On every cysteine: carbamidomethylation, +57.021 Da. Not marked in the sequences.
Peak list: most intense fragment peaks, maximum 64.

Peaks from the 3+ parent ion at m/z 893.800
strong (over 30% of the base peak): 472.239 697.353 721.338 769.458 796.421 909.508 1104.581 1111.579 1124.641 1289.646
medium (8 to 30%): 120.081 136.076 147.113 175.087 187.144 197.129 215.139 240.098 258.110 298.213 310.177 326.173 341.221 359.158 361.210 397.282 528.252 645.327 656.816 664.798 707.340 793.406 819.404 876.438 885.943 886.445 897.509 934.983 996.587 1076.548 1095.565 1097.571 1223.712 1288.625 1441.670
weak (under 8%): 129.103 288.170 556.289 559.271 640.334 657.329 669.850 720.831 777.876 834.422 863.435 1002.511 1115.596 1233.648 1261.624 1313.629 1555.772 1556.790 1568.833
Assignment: LTEQPELANKVDM(ox)VWIVGGSSVYK 90%; or LTEQPELANKVDMVW(ox)IVGGSSVYK 10%
The fragments leave the site open.
Cleavages seen: 11 of 23
Source protein: Dihydrofolate reductase (DHFR, P00374)
Residues: 100-123
Organism: Homo sapiens
Residues whose order the peaks leave open: L1-T2, E3-Q4, P5-L7, A8-K10, V11-D12, M13-W15, G19-V22
Peaks accounted for under the best match: 147.113 y1, 310.177 y2, 640.334 y6, 697.353 y7, 796.421 y8, 909.508 y9, 1555.772 y14, 934.983 y17++, 1104.581 y20++, 215.139 b2, 472.239 b4, 669.850 b12++, 885.943 b15++, 129.103 y1-H2O, 197.129 b2-H2O, 326.173 b3-H2O, 793.406 b7-H2O, 187.144 a2, 240.098 internal-EQ-H2O, 258.110 internal-EQ, 359.158 internal-TEQ, 136.076 imm(Y)

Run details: Source organism: Homo sapiens. Enzyme: trypsin. Dissociation method: HCD.